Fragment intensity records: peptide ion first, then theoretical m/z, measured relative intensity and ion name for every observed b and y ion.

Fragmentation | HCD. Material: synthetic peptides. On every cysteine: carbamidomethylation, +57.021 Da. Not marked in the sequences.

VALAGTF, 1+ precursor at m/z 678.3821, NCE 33
m/z 166.086 (I=17) y1;
m/z 171.113 (I=57) b2;
m/z 267.134 (I=19) y2;
m/z 284.197 (I=100) b3;
m/z 324.155 (I=6) y3;
m/z 355.234 (I=17) b4;
m/z 395.193 (I=5) y4;
m/z 412.255 (I=5) b5;
m/z 508.277 (I=7) y5;
m/z 513.303 (I=5) b6

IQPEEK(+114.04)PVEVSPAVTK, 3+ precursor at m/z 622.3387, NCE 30
m/z 147.113 (I=3) y1;
m/z 242.150 (I=29) b2;
m/z 248.160 (I=7) y2;
m/z 347.229 (I=2) y3;
m/z 418.266 (I=1) y4;
m/z 513.795 (I=4) y10^2;
m/z 515.319 (I=12) y5;
m/z 602.351 (I=13) y6;
m/z 634.864 (I=6) y11^2;
m/z 699.385 (I=2) y12^2;
m/z 701.419 (I=11) y7;
m/z 763.907 (I=1) y13^2;
m/z 812.433 (I=100) y14^2;
m/z 830.462 (I=12) y8;
m/z 929.530 (I=3) y9;
m/z 1026.583 (I=37) y10;
m/z 1268.721 (I=2) y11;
m/z 1397.763 (I=1) y12

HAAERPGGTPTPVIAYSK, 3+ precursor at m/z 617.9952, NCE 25
m/z 209.103 (I=40) b2;
m/z 636.328 (I=40) b13^2;
m/z 692.870 (I=20) b14^2;
m/z 728.389 (I=60) b15^2;
m/z 822.441 (I=100) y16^2;
m/z 857.960 (I=80) y17^2

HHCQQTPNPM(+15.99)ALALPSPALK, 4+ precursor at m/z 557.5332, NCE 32
m/z 147.113 (I=5) y1;
m/z 260.197 (I=6) y2;
m/z 275.125 (I=7) b2;
m/z 282.111 (I=2) b4^2;
m/z 306.689 (I=17) y6^2;
m/z 346.140 (I=8) b5^2;
m/z 367.495 (I=7) b9^3;
m/z 396.664 (I=8) b6^2;
m/z 416.506 (I=17) b10^3;
m/z 428.287 (I=35) y4;
m/z 435.156 (I=2) b3;
m/z 440.185 (I=7) b11^3;
m/z 502.212 (I=88) b8^2;
m/z 515.319 (I=6) y5;
m/z 550.738 (I=13) b9^2;
m/z 563.214 (I=5) b4;
m/z 564.328 (I=2) y11^2;
m/z 612.372 (I=100) y6;
m/z 612.855 (I=9) y12^2;
m/z 624.256 (I=42) b10^2;
m/z 659.774 (I=46) b11^2;
m/z 691.273 (I=6) b5;
m/z 716.316 (I=15) b12^2;
m/z 725.456 (I=20) y7;
m/z 751.835 (I=14) b13^2;
m/z 792.321 (I=16) b6;
m/z 796.493 (I=40) y8;
m/z 909.577 (I=8) y9;
m/z 980.614 (I=9) y10;
m/z 1003.416 (I=22) b8

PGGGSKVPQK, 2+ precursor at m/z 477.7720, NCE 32
m/z 147.113 (I=47) y1;
m/z 155.081 (I=25) b2;
m/z 212.103 (I=17) b3;
m/z 269.124 (I=9) b4;
m/z 275.171 (I=7) y2;
m/z 292.164 (I=4) b7^2;
m/z 356.156 (I=10) b5;
m/z 372.224 (I=100) y3;
m/z 400.735 (I=7) y8^2;
m/z 404.719 (I=8) b9^2;
m/z 429.246 (I=30) y9^2;
m/z 484.251 (I=29) b6;
m/z 583.320 (I=28) b7;
m/z 743.441 (I=4) y7;
m/z 800.462 (I=20) y8;
m/z 808.431 (I=10) b9;
m/z 857.484 (I=53) y9